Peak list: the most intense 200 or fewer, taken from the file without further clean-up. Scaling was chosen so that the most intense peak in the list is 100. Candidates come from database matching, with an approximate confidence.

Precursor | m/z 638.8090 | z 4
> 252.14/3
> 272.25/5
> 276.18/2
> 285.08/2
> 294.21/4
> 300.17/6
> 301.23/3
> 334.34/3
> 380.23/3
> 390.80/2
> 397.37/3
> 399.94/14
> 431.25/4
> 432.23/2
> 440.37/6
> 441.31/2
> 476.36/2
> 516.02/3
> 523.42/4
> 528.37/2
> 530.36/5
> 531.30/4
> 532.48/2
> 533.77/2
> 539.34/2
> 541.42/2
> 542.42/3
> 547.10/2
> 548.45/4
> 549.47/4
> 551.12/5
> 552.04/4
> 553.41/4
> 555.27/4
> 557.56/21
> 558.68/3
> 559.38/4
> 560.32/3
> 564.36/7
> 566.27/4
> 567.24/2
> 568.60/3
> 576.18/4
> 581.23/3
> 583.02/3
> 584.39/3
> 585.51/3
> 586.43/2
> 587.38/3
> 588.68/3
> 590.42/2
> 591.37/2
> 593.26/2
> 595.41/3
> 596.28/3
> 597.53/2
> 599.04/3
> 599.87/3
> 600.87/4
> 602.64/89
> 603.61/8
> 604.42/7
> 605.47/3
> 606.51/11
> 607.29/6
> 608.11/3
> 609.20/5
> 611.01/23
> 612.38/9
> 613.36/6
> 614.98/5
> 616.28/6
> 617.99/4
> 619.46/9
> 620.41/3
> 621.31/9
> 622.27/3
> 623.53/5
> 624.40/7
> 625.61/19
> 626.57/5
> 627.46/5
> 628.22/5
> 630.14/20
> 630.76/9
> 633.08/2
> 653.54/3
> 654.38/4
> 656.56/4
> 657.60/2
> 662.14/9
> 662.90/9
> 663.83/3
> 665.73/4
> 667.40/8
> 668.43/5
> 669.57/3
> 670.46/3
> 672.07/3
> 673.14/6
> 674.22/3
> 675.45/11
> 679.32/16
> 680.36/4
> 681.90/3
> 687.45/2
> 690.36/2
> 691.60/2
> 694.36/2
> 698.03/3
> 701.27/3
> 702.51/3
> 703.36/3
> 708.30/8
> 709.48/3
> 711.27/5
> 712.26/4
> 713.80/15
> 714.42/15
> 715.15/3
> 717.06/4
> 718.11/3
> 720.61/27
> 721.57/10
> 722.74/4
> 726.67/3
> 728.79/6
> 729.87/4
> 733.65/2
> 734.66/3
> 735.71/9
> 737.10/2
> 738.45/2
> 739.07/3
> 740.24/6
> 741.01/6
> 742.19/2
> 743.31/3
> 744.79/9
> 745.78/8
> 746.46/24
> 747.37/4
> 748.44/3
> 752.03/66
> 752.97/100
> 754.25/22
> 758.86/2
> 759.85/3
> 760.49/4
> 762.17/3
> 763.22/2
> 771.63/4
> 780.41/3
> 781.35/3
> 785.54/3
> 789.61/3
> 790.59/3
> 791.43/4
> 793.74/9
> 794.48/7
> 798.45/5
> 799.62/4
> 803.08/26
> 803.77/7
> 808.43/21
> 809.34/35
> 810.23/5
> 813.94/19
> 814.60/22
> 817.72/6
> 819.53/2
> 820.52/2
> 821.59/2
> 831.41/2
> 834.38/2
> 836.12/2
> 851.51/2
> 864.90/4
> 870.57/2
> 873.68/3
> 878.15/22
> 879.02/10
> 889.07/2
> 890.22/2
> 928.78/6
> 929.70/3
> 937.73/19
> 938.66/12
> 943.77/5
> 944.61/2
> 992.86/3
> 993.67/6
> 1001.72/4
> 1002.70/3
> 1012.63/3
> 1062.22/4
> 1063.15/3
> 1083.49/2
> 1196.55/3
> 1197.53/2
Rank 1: IWNHQPC(cam)FLKDWEMHVHFK, 99%
Mods: carbamidomethylation on C7
Chemical formula: C120H166N32O27S2
Calculated mass: 2551.2042 Da
Error: +1.1 ppm
Share of listed intensity explained: 25%
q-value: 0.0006
From protein: Vesicular integral-membrane protein VIP36 (LMAN2, Q12907)
Protein positions: 101-119
Protein's organism: Homo sapiens
Precursor neutral mass: 2551.207 Da
Residues the ladder does not order: I1-W2, H4-Q5, P6-C7, W12-E13, H15-V16
What each peak is:
| m/z | ion |
|---|---|
| 294.21 | y(2) |
| 300.17 | b(2) |
| 399.94 | y(6)++ |
| 431.25 | y(3) |
| 557.56 | y(8)++ |
| 625.61 | y(14)+++ |
| 662.90 | b(10)++ |
| 667.40 | y(5) |
| 679.32 | b(5) |
| 680.36 | b(5) isotope |
| 713.80 | y(16)+++ |
| 720.61 | b(11)++ |
| 735.71 | y(11)++ |
| 752.03 | y(17)+++ |
| 798.45 | y(6) |
| 803.08 | b(18)+++ |
| 809.34 | y(12)++ |
| 878.15 | b(13)++ |
| 937.73 | y(14)++ |
| 1083.49 | b(8) |
| 1196.55 | b(9) |
| 1197.53 | b(9) isotope |

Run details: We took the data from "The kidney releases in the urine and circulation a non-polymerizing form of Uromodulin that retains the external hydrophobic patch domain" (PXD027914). Taxonomy: Homo sapiens. Recorded for this sample: method: Orbitrap Fusion Lumos, trypsin digest, CID. Cleaved with trypsin. Precursor fragmentation: CID. Fragment masses are of low resolution, good to about 0.5 m/z.